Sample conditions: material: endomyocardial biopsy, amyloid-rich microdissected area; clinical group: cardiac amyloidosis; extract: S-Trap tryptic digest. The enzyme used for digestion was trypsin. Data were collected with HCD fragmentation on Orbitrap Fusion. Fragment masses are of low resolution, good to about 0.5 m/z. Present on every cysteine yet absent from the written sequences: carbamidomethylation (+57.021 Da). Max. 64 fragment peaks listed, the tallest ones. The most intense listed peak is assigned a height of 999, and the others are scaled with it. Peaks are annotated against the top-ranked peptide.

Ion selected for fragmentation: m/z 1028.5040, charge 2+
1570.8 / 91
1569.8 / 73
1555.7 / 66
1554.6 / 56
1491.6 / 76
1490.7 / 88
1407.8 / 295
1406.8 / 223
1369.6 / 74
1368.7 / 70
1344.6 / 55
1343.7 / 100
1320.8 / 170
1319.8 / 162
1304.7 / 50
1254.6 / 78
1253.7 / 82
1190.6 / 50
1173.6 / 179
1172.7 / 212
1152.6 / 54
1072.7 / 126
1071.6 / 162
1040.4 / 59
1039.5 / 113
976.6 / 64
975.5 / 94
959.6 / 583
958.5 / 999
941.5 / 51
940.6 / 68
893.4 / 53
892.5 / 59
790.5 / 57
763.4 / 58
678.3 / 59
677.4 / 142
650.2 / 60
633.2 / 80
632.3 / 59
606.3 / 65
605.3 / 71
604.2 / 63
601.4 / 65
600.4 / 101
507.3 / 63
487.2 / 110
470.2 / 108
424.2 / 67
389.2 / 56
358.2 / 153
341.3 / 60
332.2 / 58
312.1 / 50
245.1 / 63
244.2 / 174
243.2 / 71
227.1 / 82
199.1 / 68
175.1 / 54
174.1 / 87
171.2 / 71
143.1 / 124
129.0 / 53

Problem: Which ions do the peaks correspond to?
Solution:
y1+	175.1
b2-H2O+	227.1
b2+	245.1
b5-NH3+	470.2
b5+	487.2
y5+	507.3
b6-H2O+	632.3
b6-NH3+	633.2
b6+	650.2
y7+	677.4
y7+ 13C	678.3
y8+	790.5
y10-H2O+	940.6
y10+	958.5
y10+ 13C	959.6
y11+	1071.6
y11+ 13C	1072.7
y12+	1172.7
y12+ 13C	1173.6
y13+	1319.8
y14+	1406.8
y15+	1569.8

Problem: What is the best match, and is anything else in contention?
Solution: EDAGNYSFTIPALGLSTSGR, 0.99

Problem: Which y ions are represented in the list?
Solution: y1, y5, y7, y8, y10, y11, y12, y13, y14 and y15.

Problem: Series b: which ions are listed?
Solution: b2, b5 and b6.

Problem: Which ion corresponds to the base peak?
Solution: Peak m/z 958.5 -> y10+: the last 10 residues (PALGLSTSGR), charge 1+.